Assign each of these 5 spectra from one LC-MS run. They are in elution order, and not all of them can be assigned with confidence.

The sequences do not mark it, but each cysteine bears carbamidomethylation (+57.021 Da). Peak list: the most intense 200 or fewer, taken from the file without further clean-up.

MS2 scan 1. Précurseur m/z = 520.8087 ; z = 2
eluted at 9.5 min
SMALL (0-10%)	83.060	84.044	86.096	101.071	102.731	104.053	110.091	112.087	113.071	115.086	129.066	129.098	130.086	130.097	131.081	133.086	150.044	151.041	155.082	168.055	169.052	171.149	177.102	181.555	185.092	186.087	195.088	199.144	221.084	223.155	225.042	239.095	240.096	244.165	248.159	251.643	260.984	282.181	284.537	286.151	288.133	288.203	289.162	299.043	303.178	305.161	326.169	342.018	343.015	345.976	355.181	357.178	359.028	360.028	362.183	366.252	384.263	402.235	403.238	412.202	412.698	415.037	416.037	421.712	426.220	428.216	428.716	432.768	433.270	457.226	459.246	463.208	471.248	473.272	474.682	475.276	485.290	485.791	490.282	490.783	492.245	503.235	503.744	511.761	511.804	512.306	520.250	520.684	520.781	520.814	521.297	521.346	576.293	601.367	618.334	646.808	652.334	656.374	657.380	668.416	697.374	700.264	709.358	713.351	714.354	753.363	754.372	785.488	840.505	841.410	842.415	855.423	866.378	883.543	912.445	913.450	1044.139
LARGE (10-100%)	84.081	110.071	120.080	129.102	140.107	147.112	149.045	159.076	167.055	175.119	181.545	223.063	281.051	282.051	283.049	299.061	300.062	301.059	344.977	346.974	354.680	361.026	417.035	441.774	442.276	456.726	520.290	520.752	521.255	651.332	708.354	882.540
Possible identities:
  ASPK[+56.0262]KAPGTK: 0.90
Modifications: propionylation on K4 | Backbone bonds with an ion: 8 of 9 | Taxon: Homo sapiens | Order not fixed by the main ion series: P7-G8
Matched peaks: immonium K-NH3 (84.081) | y1-H2O (129.102) | y1-NH3 (130.086) | a2 (131.081) | y1 (147.112) | b2 (159.076) | y2 (248.159) | internal K[+56.0262]KA (384.263) | y4 (402.235) | y4 isotope (403.238) | y8-H2O++ (432.768) | y8-H2O++ isotope (433.270) | y8++ (441.774) | y8++ isotope (442.276) | y5 (473.272) | y9++ (485.290) | y9++ isotope (485.791) | p-H2O++ (511.804) | p-H2O++ isotope (512.306) | y6 (601.367) | y7 (785.488) | y8 (882.540) | y8 isotope (883.543)

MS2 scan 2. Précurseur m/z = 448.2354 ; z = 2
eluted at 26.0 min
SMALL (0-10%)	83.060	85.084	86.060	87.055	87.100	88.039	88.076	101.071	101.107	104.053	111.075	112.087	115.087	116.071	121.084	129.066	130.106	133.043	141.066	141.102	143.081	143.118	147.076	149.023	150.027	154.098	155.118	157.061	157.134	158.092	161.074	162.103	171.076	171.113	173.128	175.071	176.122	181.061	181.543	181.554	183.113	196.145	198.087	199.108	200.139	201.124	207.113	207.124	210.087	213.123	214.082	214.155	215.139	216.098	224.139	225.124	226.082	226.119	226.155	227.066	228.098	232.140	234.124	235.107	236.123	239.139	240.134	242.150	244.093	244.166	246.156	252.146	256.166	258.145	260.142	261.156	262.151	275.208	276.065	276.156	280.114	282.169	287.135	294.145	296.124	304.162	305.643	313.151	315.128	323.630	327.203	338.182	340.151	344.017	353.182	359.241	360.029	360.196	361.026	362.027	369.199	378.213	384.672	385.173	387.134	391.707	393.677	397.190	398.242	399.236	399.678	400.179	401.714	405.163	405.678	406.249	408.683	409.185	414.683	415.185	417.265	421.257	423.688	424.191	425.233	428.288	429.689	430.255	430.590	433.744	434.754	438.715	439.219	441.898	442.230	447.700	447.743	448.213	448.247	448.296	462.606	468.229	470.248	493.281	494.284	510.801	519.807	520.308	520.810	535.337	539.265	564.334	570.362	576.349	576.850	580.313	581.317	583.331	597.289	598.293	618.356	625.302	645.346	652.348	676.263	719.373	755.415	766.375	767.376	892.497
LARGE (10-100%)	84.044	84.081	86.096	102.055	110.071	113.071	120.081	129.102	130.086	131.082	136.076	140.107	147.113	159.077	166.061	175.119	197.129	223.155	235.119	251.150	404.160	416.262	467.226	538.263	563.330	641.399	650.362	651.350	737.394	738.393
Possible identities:
  GTSSFGK[+56.0262]R: 0.90
Modifications: propionylation on K7 | Backbone bonds with an ion: 6 of 7 | Taxon: Homo sapiens | Order not fixed by the main ion series: G1-T2
Matched peaks: immonium R-NH3 (112.087) | immonium F (120.081) | immonium F isotope (121.084) | a2 (131.082) | b2-H2O (141.066) | y1-NH3 (158.092) | b2 (159.077) | y1 (175.119) | y1 isotope (176.122) | b3-H2O (228.098) | y4++ (282.169) | b4-H2O (315.128) | y2 (359.241) | y6-H2O++ (360.196) | y6++ (369.199) | y3-NH3 (399.236) | y3 (416.262) | y3 isotope (417.265) | y4 (563.330) | y4 isotope (564.334) | y5 (650.362) | y6 (737.394) | y6 isotope (738.393)

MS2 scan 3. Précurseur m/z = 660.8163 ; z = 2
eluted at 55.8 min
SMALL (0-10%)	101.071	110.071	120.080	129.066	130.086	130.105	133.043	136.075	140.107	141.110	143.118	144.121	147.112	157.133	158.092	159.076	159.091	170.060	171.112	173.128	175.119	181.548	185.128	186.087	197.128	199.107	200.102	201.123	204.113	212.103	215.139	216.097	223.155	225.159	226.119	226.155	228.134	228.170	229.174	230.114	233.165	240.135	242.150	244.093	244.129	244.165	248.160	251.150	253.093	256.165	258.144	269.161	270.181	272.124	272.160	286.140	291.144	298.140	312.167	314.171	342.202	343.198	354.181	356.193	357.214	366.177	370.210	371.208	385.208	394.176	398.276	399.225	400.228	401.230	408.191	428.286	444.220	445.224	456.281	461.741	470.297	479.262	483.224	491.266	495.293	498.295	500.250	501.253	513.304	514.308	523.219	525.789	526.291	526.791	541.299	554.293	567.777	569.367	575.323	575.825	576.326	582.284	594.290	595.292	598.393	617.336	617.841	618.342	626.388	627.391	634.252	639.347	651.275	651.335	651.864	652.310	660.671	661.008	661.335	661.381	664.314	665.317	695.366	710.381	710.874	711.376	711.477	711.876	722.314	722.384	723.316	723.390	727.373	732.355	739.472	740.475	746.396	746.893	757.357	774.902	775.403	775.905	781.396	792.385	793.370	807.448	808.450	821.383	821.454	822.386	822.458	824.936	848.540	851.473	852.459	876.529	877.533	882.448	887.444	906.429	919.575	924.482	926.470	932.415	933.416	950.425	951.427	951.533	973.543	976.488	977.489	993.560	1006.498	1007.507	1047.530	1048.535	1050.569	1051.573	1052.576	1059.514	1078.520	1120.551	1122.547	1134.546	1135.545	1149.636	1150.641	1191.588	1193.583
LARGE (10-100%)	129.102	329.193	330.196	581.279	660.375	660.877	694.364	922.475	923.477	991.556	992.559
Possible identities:
  WK[+56.0262]EVAQDCTK: 0.40
Matched peaks: immonium Q (101.071) | y1-H2O (129.102) | y1-NH3 (130.086) | y1-H2O isotope (130.105) | immonium C(cam) (133.043) | y1 (147.112) | immonium W (159.091) | y2 (248.160) | b2-NH3 (354.181) | b2 (371.208) | y3 (408.191) | b3-NH3 (483.224) | b3 (500.250) | b3 isotope (501.253) | y4 (523.219) | y9++ (567.777) | y5-NH3 (634.252) | y5 (651.275) | y6 (722.314) | y6 isotope (723.316) | y7 (821.383) | y7 isotope (822.386) | y8-H2O (932.415) | y8-H2O isotope (933.416) | y8 (950.425) | y8 isotope (951.427) | y9 (1134.546) | y9 isotope (1135.545)

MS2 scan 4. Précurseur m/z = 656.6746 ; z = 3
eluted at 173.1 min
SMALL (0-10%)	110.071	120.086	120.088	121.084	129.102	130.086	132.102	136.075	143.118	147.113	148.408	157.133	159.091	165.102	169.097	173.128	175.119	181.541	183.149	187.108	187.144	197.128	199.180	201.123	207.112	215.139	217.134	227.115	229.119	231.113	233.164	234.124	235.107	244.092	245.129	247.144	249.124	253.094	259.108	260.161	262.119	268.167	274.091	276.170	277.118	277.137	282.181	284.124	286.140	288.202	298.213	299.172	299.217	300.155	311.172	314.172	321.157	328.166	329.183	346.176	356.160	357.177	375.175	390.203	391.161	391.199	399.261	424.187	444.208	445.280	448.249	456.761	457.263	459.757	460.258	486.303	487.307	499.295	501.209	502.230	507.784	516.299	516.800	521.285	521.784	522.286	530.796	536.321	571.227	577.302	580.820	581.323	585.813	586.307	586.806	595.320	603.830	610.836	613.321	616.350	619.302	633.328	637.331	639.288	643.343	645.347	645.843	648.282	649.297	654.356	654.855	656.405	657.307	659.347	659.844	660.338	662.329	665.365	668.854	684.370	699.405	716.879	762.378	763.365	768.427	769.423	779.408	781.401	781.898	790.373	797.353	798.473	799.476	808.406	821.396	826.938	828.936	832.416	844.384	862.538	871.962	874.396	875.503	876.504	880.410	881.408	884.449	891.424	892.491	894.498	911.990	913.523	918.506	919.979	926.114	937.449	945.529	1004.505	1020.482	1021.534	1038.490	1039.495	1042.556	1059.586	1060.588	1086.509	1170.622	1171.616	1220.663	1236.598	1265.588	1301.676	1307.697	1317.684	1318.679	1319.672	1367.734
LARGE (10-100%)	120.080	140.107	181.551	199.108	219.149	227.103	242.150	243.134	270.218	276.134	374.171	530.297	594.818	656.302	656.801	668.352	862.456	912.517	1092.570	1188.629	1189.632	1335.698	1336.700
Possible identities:
  K[+56.0262]LTGKDVNFEFPEFQL: 0.80
  [+56.0262]-KLTGKDVNFEFPEFQL: 0.05
Same sequence; the site is what is uncertain.
Taxon: Homo sapiens
Matched peaks (best match): immonium F (120.080) | immonium F isotope (121.084) | y1 (132.102) | a1 (157.133) | internal LT-CO (187.144) | internal LT-H2O (197.128) | internal PE-CO (199.108) | internal LT (215.139) | internal FP-CO (217.134) | internal PE (227.103) | internal NF-CO (234.124) | y2-H2O (242.150) | y2-NH3 (243.134) | internal FP (245.129) | internal FE-CO (249.124) | internal FE-H2O (259.108) | y2 (260.161) | internal NF (262.119) | a2 (270.218) | internal FQ (276.134) | internal FE (277.118) | internal FQ isotope (277.137) | b2 (298.213) | b2 isotope (299.217) | internal EFP-H2O (356.160) | internal EFP (374.171) | internal EFP isotope (375.175) | y3-NH3 (390.203) | internal NFE (391.161) | b3 (399.261) | internal FEF (424.187) | b8-NH3++ (448.249) | b8++ (456.761) | b8++ isotope (457.263) | internal PEFQ (502.230) | b9-H2O++ (521.285) | b9-NH3++ (521.784) | b9-NH3++ isotope (522.286) | b9++ (530.297) | b9++ isotope (530.796) | b10-H2O++ (585.813) | b10-NH3++ (586.307) | b10-NH3++ isotope (586.806) | b10++ (594.818) | b10++ isotope (595.320) | y5 (633.328) | b11-H2O++ (659.347) | b11-NH3++ (659.844) | b11++ (668.352) | b11++ isotope (668.854) | b6 (699.405) | b12++ (716.879) | y6-H2O (762.378) | y6-NH3 (763.365) | b13++ (781.401) | b13++ isotope (781.898) | b7 (798.473) | b7 isotope (799.476) | y7-H2O (891.424) | b8-H2O (894.498) | b8 (912.517) | b8 isotope (913.523) | y8-H2O (1038.490) | y8-H2O isotope (1039.495) | b9-NH3 (1042.556) | b9 (1059.586) | b9 isotope (1060.588) | b10-H2O (1170.622) | b10 (1188.629) | b10 isotope (1189.632) | a11 (1307.697) | b11-H2O (1317.684) | b11-NH3 (1318.679) | b11-NH3 isotope (1319.672) | b11 (1335.698) | b11 isotope (1336.700)

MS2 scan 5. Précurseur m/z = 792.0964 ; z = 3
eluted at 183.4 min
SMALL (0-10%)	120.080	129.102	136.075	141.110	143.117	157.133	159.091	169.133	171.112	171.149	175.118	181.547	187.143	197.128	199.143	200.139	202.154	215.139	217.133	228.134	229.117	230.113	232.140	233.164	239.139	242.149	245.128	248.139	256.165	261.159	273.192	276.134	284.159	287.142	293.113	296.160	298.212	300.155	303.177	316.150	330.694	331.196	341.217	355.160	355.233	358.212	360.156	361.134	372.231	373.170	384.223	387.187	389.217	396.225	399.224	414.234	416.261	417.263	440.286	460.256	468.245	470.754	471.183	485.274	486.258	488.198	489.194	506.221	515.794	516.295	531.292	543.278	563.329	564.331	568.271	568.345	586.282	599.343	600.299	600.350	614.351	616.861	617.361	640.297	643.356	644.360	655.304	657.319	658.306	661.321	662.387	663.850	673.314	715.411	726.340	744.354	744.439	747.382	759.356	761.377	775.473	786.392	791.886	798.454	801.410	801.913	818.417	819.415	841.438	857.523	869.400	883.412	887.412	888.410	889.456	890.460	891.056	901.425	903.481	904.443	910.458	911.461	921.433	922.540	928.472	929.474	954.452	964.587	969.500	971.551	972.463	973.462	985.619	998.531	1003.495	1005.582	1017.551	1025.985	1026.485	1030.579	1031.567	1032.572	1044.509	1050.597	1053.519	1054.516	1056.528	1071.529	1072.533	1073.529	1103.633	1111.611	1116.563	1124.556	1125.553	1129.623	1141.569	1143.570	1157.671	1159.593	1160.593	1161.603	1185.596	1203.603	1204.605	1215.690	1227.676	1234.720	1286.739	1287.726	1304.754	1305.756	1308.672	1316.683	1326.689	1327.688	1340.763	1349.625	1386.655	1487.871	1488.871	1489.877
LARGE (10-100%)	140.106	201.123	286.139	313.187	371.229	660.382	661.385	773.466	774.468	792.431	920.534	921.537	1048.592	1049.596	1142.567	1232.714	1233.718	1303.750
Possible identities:
  VADISGDTQK[+56.0262]AK[+56.0262]QFLPFLQR: 0.90
Modifications: propionylation on K10 and propionylation on K12 | Backbone bonds with an ion: 18 of 19 | Taxon: Homo sapiens | Order not fixed by the main ion series: V1-A2
Matched peaks: immonium F (120.080) | a2 (143.117) | b2 (171.112) | y1 (175.118) | internal IS (201.123) | internal PF-CO (217.133) | internal DI (229.117) | internal TQ (230.113) | internal FL-CO (233.164) | internal LQ (242.149) | internal PF (245.128) | internal QF-CO (248.139) | internal K[+56.0262]A (256.165) | internal FL (261.159) | internal QF (276.134) | b3 (286.139) | b3 isotope (287.142) | internal ADI (300.155) | y2 (303.177) | internal QK[+56.0262] (313.187) | internal DIS (316.150) | y5++ (330.694) | y5++ isotope (331.196) | internal FLP (358.212) | internal SGDT (361.134) | a4 (371.229) | a4 isotope (372.231) | internal DISG (373.170) | internal QK[+56.0262]A (384.223) | internal ADIS (387.187) | internal QFL (389.217) | internal TQK[+56.0262]-H2O (396.225) | b4 (399.224) | internal TQK[+56.0262] (414.234) | y3 (416.261) | y3 isotope (417.263) | internal K[+56.0262]AK[+56.0262] (440.286) | internal K[+56.0262]QF (460.256) | b5-H2O (468.245) | internal TQK[+56.0262]A (485.274) | b5 (486.258) | internal AK[+56.0262]QF (531.292) | b6 (543.278) | y4 (563.329) | y4 isotope (564.331) | internal QK[+56.0262]AK[+56.0262] (568.345) | y9++ (616.861) | y9++ isotope (617.361) | b7-H2O (640.297) | y5-NH3 (643.356) | y5-NH3 isotope (644.360) | b7 (658.306) | y5 (660.382) | y5 isotope (661.385) | y5 2nd isotope (662.387) | b12++ (663.850) | y11++ (744.439) | b8 (759.356) | y6 (773.466) | y6 isotope (774.468) | y6 2nd isotope (775.473) | b14++ (801.410) | b14++ isotope (801.913) | b9-H2O (869.400) | b9 (887.412) | b9 isotope (888.410) | y7 (920.534) | y7 isotope (921.537) | y7 2nd isotope (922.540) | y8-NH3 (1031.567) | y8-NH3 isotope (1032.572) | y8 (1048.592) | y8 isotope (1049.596) | y8 2nd isotope (1050.597) | b10-H2O (1053.519) | b10-H2O isotope (1054.516) | b10 (1071.529) | b10 isotope (1072.533) | b10 2nd isotope (1073.529) | b11-H2O (1124.556) | b11-H2O isotope (1125.553) | b11 (1142.567) | b11 isotope (1143.570) | y9-NH3 (1215.690) | y9 (1232.714) | y9 isotope (1233.718) | y9 2nd isotope (1234.720) | y10 (1303.750) | y10 isotope (1304.754) | y10 2nd isotope (1305.756) | b12-H2O (1308.672) | b12 (1326.689) | b12 isotope (1327.688) | y11 (1487.871) | y11 isotope (1488.871) | y11 2nd isotope (1489.877)

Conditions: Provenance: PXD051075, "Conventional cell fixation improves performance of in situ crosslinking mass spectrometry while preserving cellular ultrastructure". Organisms in this study: Escherichia coli and Homo sapiens. Live, formaldehyde-fixed or fixed+permeabilized A549 cells labeled with 1 mM NHS ester for 30 min, Tris-quenched, formaldehyde reversed by boiling, SP3 cleanup, trypsin digest, C18 ZipTip; nanoLC C18 50 cm, Orbitrap Eclipse DDA stepped HCD. The sample: strain: A549; material: cells; treatment: 4% formaldehyde fixation; dose: 1 mM labeling reagent; time: 30 min labeling; medium: Ham's F-12K with 10% FBS. The digesting enzyme was trypsin. Fragmentation: HCD; instrument: Orbitrap Eclipse.